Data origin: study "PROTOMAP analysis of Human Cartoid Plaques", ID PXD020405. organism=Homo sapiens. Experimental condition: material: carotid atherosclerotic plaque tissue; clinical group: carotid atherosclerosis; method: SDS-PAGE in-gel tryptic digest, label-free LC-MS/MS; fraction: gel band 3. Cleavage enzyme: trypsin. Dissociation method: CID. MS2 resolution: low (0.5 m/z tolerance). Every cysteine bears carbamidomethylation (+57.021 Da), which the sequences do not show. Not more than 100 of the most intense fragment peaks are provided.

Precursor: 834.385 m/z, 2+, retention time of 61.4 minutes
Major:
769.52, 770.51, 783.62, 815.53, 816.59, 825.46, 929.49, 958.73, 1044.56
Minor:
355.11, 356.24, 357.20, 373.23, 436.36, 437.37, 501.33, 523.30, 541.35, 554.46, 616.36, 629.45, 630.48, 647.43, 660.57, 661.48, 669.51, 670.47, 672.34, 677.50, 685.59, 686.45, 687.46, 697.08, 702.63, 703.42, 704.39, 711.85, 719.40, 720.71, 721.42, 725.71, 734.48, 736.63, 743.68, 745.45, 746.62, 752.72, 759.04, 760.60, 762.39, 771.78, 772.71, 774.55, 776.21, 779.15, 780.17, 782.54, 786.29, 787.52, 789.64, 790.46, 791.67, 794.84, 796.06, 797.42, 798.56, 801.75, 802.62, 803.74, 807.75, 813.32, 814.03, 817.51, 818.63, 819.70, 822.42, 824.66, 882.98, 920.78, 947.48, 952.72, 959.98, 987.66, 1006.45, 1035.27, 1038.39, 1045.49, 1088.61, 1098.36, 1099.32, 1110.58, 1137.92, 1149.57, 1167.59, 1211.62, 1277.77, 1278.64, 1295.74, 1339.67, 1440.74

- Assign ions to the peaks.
  * 373.23 = y3
* 501.33 = y4
* 541.35 = b5-NH3
* 616.36 = y5
* 703.42 = b6-H2O
* 721.42 = b6
* 745.45 = y6
* 746.62 = y6 isotope
* 825.46 = parent-H2O²⁺
* 929.49 = y7-H2O
* 947.48 = y7
* 1110.58 = y8
* 1149.57 = b9-H2O
* 1167.59 = b9
* 1211.62 = y9
* 1295.74 = b10
* 1339.67 = y10
* 1440.74 = y11

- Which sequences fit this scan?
  QVTQTYW(ox)EDQPTR (highly likely)

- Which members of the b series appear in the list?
  b6, b9 and b10.

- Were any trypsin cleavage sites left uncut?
  No.